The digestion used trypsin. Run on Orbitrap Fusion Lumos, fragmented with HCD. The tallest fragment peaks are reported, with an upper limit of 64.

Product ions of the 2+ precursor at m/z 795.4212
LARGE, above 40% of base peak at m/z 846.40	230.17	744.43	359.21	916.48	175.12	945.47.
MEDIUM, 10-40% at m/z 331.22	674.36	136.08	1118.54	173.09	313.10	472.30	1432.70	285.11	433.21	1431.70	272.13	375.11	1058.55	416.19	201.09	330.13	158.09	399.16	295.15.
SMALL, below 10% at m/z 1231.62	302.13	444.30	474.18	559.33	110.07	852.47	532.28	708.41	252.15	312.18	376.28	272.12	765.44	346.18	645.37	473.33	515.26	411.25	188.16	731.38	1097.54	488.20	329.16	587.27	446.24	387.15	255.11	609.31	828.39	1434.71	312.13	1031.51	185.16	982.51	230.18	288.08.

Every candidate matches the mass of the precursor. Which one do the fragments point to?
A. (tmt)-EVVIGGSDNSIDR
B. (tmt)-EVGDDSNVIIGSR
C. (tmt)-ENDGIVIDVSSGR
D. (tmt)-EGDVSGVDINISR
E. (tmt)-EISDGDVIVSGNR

The answer is (tmt)-EISDGDVIVSGNR, option E. Tally of matched b and y ions: 3 for A, 3 for B, 3 for C, 3 for D and 18 for E.

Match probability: 0.99
Fragment annotation: y1-NH3+ at 158.09; y1+ at 175.12; intact tag at 230.17; GDV internal at 272.12; y2-NH3+ at 272.13; DGD internal at 288.08; y3-NH3+ at 329.16; a1+ at 331.22; y3+ at 346.18; b1+ at 359.21; SDGD internal at 375.11; DGDV internal at 387.15; y4-NH3+ at 416.19; y4+ at 433.21; a2+ at 444.30; b2+ at 472.30; y5-NH3+ at 515.26; y5+ at 532.28; b3+ at 559.33; y6+ at 645.37; b4+ at 674.36; b5+ at 731.38; y7+ at 744.43; b6-H2O+ at 828.39; b6+ at 846.40; y9+ at 916.48; b7+ at 945.47; y10+ at 1031.51; b8+ at 1058.55; y11+ at 1118.54; y12+ at 1231.62